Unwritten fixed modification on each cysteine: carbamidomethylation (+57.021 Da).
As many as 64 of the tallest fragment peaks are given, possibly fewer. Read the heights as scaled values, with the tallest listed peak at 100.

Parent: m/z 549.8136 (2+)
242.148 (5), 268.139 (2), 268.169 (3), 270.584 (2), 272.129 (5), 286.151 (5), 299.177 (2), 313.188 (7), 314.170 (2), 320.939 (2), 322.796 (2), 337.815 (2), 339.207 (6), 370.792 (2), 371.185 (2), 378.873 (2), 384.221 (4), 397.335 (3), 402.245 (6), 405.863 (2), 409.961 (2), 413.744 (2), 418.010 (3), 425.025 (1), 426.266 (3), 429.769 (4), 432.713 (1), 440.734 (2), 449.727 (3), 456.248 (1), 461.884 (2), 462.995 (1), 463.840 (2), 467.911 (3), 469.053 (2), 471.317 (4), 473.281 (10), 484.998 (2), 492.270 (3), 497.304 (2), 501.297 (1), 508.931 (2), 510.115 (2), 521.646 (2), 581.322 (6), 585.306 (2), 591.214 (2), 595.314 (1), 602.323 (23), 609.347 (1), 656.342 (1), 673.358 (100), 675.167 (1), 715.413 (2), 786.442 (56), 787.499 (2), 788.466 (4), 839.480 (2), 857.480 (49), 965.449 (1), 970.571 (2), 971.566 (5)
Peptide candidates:
#1 GALALAEAVQR (confident, 99%)
Formula: C47H83N15O15 | Precursor error: -6.1 ppm | Explained intensity: 72% | Source protein: C-1-tetrahydrofolate synthase, cytoplasmic (MTHFD1, A4FUD0) | Protein positions: 794-804
Fragment matches: y6 (673.36), y7 (786.44), y8 (857.48), y5 (602.32), y4 (473.28), b4 (313.19), y3 (402.25), b3 (242.15), y2-NH3 (286.15), b5 (426.27), y9 (970.57), int LAE (314.17), y8-H2O (839.48), b6 (497.30), y5-NH3 (585.31), y6-NH3 (656.34), y4-NH3 (456.25)

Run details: Sample organism: Bos taurus. The sample: strain: Holstein (donor dams); material: pooled embryos; setting: developed in vivo; time: 8-12 cell stage. Proteins were cut into peptides with trypsin. Analysis was carried out on timsTOF Pro.